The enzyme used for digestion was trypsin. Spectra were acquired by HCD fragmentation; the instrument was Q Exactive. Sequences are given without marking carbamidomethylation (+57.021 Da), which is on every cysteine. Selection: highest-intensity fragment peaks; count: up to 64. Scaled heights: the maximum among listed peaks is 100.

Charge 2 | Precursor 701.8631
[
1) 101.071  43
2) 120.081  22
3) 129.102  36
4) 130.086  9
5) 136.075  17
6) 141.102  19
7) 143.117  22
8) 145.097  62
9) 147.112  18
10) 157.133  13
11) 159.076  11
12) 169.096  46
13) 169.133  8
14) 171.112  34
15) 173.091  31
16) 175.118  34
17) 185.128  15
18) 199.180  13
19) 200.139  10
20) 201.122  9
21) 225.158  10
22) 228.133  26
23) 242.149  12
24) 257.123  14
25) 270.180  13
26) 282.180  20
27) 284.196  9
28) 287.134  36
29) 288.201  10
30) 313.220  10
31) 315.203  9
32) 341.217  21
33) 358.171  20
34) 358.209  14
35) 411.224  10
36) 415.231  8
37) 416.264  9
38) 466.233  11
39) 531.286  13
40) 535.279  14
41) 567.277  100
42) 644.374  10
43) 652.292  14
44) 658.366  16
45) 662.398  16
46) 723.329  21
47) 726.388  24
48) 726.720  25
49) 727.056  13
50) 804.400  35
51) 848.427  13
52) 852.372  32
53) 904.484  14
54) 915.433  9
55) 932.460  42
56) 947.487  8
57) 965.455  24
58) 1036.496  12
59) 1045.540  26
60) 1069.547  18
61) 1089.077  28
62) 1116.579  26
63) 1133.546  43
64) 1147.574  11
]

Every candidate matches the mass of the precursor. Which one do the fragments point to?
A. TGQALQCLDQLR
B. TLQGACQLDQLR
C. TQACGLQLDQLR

Choose A, TGQALQCLDQLR.

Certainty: 90%
Peak labels: 175.118 (y1), 288.201 (y2), 416.264 (y3), 531.286 (y4), 644.374 (y5), 804.400 (y6), 932.460 (y7), 1045.540 (y8), 1116.579 (y9), 159.076 (b2), 287.134 (b3), 358.171 (b4), 915.433 (y7-NH3), 257.123 (int(GQA)), 101.071 (Imm-Q)
Apparently also in the isolation window: GLVPAIEAADAM[Oxidation]TK (2+), giving 147.112 (y1), 171.112 (b2), 270.180 (b3), 466.233 (y4), 652.292 (y6), 723.329 (y7), 852.372 (y8), 965.455 (y9), 1036.496 (y10), 1133.546 (y11)